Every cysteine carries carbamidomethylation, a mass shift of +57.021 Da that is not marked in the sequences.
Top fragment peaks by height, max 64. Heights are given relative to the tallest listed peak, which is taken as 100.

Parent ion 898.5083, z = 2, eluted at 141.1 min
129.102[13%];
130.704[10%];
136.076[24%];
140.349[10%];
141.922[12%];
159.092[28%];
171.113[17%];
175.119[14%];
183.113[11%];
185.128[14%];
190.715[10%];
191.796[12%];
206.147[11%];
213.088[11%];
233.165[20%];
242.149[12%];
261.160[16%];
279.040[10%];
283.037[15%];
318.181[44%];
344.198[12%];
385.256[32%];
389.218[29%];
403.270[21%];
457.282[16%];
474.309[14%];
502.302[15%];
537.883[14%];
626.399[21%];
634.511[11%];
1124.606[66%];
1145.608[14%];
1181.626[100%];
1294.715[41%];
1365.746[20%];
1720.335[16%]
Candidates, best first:
* LFGLALGPASQDAGLPIR [secure, 99%]
Modified residues: none; Share of listed intensity explained: 63%; Protein: MICOS complex subunit MIC60 (IMMT, A0A671VUM2); Residues: 81-98; Taxon: Sparus aurata; Measured neutral mass: 1795.002 Da; Order not shown by the fragments: L1-F2, P8-D12, A13-L15, P16-I17
Peak assignments: 171.113 (int GL), 175.119 (y1), 185.128 (int LA), 233.165 (a2), 242.149 (int GLA), 261.160 (b2), 318.181 (b3), 385.256 (y3), 389.218 (int FGLA), 474.309 (a5), 502.302 (b5), 626.399 (y6), 1124.606 (y11), 1181.626 (y12), 1294.715 (y13), 1365.746 (y14)

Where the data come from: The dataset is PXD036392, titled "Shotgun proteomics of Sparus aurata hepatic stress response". The sample comes from Sparus aurata. The sample: material: liver; trial: overcrowding; time: 54 days. Peptides were generated by digestion with trypsin. Analysis was carried out on Q Exactive.